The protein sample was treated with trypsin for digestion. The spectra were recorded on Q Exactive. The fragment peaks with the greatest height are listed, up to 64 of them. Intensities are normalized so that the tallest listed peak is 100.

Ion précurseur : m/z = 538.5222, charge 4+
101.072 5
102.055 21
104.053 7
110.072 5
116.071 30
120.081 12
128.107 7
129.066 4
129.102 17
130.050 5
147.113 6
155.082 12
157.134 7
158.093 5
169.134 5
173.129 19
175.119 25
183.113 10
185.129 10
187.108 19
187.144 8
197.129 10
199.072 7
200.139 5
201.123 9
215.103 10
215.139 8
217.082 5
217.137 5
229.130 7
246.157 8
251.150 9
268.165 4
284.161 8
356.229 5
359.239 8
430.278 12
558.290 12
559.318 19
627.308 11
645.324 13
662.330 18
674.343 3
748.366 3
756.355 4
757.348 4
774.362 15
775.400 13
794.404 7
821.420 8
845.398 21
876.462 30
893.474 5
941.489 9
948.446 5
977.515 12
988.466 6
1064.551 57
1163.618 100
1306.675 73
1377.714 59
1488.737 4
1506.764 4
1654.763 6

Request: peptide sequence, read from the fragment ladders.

Precursor: m/z 538.5222; charge: 4+; neutral mass: 2150.060 Da.

y ions: C-terminus first, starting mass water plus a proton (19.018):
y1 175.119: +156.101 = R
y2 246.157: +71.038 = A
y3 359.239: +113.082 = L/I
y4 430.278: +71.039 = A
y5 559.318: +129.040 = E
y6 674.343: +115.025 = D
y7 821.420: +147.077 = F
y8 977.515: +156.095 = R
y9 1064.551: +87.036 = S
y10 1163.618: +99.067 = V
y11 1306.675: +143.057 = E(+14.02)
y12 1377.714: +71.039 = A
y13 1506.764: +129.050 = E
Subtract the last y ion from the whole peptide (MH+): 644.30 = unidentified residues

The b-ion series, read from the N-terminus, with a start of 1.007 (one proton):
b(n) 356.229: +355.222 = unidentified residues
b(n) 558.290: +202.061 = a gap that could be A + M, or C + V, or D + S
b(n) 645.324: +87.034 = S
b(n) 774.362: +129.038 = E
b(n) 845.398: +71.036 = A
b(n) 988.466: +143.068 = E(+14.02)

Putting the steps together: [355.222 Da][202.061 Da]SEAE[Methyl]VSRFDEALAR. This is not a full sequence. Each L may be isoleucine.

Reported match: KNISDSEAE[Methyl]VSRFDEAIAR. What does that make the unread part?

- KNI: calculated 355.222, observed 355.222
- SD: calculated 202.059, observed 202.061
The peptide's calculated mass is 2150.060 Da.

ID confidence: probable
Fragment assignments: y10+ (1163.618), y11+ (1306.675), y12+ (1377.714), y9+ (1064.551), y1+ (175.119), b8+ (845.398), immonium E (102.055), VS internal (187.108), IS-CO internal (173.129), y5+ (559.318), b7+ (774.362), b6+ (645.324), y8+ (977.515), immonium F (120.081), y4+ (430.278), b5+ (558.290), b6-H2O+ (627.308), AE[Methyl] internal (215.103), AI internal (185.129), IS-H2O internal (183.113), IS internal (201.123), y2+ (246.157), y7+ (821.420), y3+ (359.239), y2-NH3+ (229.130), AI-CO internal (157.134), SE-H2O internal (199.072), b9+ (988.466), b3+ (356.229), y1-NH3+ (158.093), SE internal (217.082), y13-H2O+ (1488.737), y13+ (1506.764), b7-NH3+ (757.348), b7-H2O+ (756.355), y6+ (674.343)